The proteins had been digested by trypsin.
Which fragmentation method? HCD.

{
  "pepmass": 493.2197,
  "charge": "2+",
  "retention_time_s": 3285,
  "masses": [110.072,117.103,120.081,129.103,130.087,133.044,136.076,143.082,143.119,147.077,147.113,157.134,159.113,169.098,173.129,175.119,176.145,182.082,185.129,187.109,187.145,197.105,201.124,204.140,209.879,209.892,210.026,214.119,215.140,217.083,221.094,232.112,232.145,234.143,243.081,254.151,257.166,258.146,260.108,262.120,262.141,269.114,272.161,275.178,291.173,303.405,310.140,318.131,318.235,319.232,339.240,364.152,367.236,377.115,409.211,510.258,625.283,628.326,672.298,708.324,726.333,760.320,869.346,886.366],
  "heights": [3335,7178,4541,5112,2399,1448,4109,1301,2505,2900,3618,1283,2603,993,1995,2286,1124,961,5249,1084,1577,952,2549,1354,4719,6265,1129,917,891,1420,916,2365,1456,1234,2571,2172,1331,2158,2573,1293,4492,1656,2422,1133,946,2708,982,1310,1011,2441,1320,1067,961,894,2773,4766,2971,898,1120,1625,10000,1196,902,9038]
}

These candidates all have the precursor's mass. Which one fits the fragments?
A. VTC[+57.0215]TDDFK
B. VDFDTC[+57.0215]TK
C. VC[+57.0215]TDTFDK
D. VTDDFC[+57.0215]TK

VC[+57.0215]TDTFDK, listed as C. Matched b and y ions per candidate: 5 for A, 2 for B, 8 for C and 3 for D.

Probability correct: 99%
Fragment ions:
m/z 120.081: immonium F
m/z 129.103: y(1)-18
m/z 130.087: y(1)-17
m/z 133.044: immonium C(cam)
m/z 147.113: y(1)
m/z 232.112: a(2)
m/z 260.108: b(2)
m/z 262.141: y(2)
m/z 318.131: int TDT
m/z 364.152: int DTF
m/z 377.115: int C[+57.0215]TD
m/z 409.211: y(3)
m/z 510.258: y(4)
m/z 625.283: y(5)
m/z 708.324: y(6)-18
m/z 726.333: y(6)
m/z 869.346: y(7)-17
m/z 886.366: y(7)